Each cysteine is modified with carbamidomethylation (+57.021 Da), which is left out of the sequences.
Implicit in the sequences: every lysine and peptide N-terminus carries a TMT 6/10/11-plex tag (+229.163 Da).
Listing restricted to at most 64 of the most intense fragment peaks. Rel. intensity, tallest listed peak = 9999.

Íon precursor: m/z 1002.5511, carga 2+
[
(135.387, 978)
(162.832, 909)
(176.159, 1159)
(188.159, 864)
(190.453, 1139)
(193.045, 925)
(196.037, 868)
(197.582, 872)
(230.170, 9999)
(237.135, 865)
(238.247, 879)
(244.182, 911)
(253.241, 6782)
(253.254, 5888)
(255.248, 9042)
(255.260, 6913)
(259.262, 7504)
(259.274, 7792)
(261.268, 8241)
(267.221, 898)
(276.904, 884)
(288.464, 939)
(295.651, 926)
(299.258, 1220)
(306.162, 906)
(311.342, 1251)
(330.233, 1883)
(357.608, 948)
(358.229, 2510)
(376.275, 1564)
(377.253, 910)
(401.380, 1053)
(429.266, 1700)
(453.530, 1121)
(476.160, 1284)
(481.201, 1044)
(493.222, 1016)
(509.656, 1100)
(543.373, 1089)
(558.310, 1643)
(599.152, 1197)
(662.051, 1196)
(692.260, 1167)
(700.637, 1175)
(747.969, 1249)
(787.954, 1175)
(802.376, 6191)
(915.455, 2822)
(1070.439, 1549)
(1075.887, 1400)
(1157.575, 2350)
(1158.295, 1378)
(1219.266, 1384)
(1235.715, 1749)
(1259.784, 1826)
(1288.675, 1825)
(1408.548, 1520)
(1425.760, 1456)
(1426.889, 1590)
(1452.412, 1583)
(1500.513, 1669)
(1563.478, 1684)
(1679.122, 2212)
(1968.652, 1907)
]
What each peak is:
- tag ion, 230.170
- b5, 802.376
- b6, 915.455
- b1, 358.229
- b8, 1157.575
- a1, 330.233
- b2, 429.266
- b3, 558.310
- y1, 376.275
Possible sequences:
* QAEEDLLELETQK - 90%
PTMs: only the fixed ones | Formula: C81[13C]8H148N18[15N]2O31 | Theoretical neutral mass: 2003.0828 Da | Bond coverage: 7 of 12 | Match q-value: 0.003 | Taxon: Mytilus galloprovincialis | Neutral mass: 2003.088 Da | Order taken from the database: E4-D5, L7-E8, L9-Q12

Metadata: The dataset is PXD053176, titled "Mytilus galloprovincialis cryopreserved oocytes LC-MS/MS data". Source species: Mytilus galloprovincialis. Digestion: trypsin. The mass spectrometer used for acquisition was LTQ Orbitrap Elite.